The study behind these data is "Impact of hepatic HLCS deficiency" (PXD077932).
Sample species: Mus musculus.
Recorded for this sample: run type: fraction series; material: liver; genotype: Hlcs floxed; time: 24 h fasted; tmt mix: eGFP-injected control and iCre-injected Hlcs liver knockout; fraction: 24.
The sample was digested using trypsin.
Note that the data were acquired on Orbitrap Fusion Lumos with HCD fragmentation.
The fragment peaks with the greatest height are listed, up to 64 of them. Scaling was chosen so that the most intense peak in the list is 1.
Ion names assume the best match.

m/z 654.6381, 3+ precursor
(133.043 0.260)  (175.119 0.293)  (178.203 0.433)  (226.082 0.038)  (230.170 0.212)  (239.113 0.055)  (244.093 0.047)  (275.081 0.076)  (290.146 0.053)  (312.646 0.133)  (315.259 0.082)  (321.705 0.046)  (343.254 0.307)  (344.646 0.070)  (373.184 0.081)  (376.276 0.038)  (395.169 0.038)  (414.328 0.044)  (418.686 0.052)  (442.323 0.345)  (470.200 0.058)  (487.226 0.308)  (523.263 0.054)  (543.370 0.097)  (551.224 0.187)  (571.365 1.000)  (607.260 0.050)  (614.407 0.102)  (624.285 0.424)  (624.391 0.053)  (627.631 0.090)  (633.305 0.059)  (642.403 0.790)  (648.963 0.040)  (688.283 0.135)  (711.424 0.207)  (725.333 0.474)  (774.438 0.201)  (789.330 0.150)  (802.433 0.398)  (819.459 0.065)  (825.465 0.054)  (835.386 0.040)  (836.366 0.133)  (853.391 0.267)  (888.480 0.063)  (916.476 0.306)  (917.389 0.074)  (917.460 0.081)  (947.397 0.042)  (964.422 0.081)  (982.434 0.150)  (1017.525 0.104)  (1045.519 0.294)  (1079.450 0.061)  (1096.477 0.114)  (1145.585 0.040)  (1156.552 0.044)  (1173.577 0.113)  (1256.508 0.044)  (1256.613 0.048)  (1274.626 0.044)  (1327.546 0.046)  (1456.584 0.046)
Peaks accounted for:
y1	175.119
y2	290.146
y4	551.224
y5	688.283
y5^2	344.646
y6	789.330
y6^2	395.169
y7	917.389
b1	343.254
b2	442.323
b3	571.365
b4	642.403
b5	802.433
b6	916.476
b7	1045.519
b8	1173.577
b9	1274.626
y3-CH4SO	373.184
y4-CH4SO	487.226
y5-CH4SO	624.285
y5-CH4SO^2	312.646
y6-CH4SO	725.333
y7-CH4SO	853.391
y8-CH4SO	982.434
y9-CH4SO	1096.477
y10-CH4SO	1256.508
y11-CH4SO	1327.546
y12-CH4SO	1456.584
b4-H2O	624.391
b8-NH3	1156.552
b9-H2O	1256.613
a1	315.259
a2	414.328
a3	543.370
a4	614.407
a5	774.438
a6	888.480
a7	1017.525
a8	1145.585
p-CH4SO^3	633.305
p-NH3^3	648.963
internal NE-H2O	226.082
internal TH	239.113
internal NE	244.093
internal C[Carbamidomethyl]N	275.081
C(cam) immonium	133.043
tag ion	230.170
Proposed sequence: [TMT6plex]-LVEAC[Carbamidomethyl]NEQTHNM[Oxidation]DR, probability 99%
Chemical formula: C75[13C]4H129N24[15N]O29S2 | Order taken from the database: N11-M12